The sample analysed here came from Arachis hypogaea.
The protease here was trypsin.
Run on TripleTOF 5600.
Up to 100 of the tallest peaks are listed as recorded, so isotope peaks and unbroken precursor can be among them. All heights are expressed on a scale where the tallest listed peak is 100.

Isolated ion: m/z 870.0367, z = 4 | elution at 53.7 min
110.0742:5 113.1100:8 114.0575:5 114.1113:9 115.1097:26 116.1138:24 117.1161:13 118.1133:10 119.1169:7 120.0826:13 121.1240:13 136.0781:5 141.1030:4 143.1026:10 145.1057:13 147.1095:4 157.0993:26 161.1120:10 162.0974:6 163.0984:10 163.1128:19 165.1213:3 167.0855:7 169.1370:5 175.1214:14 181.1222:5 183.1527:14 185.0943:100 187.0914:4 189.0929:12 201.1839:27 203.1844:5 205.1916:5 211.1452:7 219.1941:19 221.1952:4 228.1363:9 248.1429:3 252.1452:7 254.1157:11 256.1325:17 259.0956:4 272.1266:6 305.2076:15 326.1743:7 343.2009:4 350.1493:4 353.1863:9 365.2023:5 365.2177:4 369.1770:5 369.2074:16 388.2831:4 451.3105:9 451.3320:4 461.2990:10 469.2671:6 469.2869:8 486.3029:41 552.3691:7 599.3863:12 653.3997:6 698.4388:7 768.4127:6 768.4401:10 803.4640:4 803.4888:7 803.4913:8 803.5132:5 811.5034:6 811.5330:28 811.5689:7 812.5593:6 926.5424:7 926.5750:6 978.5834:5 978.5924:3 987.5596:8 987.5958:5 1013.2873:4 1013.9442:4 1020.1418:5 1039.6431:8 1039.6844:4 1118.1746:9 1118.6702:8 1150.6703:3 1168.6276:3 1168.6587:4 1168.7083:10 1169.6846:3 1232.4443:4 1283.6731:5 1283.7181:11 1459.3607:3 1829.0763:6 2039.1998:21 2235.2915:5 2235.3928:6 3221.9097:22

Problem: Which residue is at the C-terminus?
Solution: It is arginine (R).

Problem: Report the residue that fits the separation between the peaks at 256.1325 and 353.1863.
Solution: It works out to 97.0538, which fits proline (P) (residue mass 97.0528).

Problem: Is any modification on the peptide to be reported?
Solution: Yes. Reportable: acetylation on the N-terminus, an iTRAQ 8-plex tag on K10 and an iTRAQ 8-plex tag on K16.

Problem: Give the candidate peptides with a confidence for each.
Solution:
* [Acetyl]-AAAPSPSSVK[iTRAQ8plex]PVPLLK[iTRAQ8plex]DELDIVIPTIR (very strong)

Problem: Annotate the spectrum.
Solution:
113.1100 → reporter ion
114.1113 → reporter ion
115.1097 → reporter ion
116.1138 → reporter ion
117.1161 → reporter ion
118.1133 → reporter ion
119.1169 → reporter ion
157.0993 → a2
175.1214 → y1
185.0943 → b2
211.1452 → internal PL
228.1363 → a3
254.1157 → internal SPS-H2O
256.1325 → b3
272.1266 → internal SPS
353.1863 → b4
369.1770 → internal PSPS
486.3029 → y4
599.3863 → y5
768.4401 → b13++
803.4913 → internal PSSVK[iTRAQ8plex]
811.5330 → y7
926.5750 → y8
1013.2873 → y22+++
1020.1418 → y15++
1039.6431 → y9
1118.1746 → y17++
1118.6702 → y17++ isotope
1150.6703 → y10-H2O
1168.7083 → y10
1283.7181 → y11
1829.0763 → y13
2235.3928 → y17
3221.9097 → y24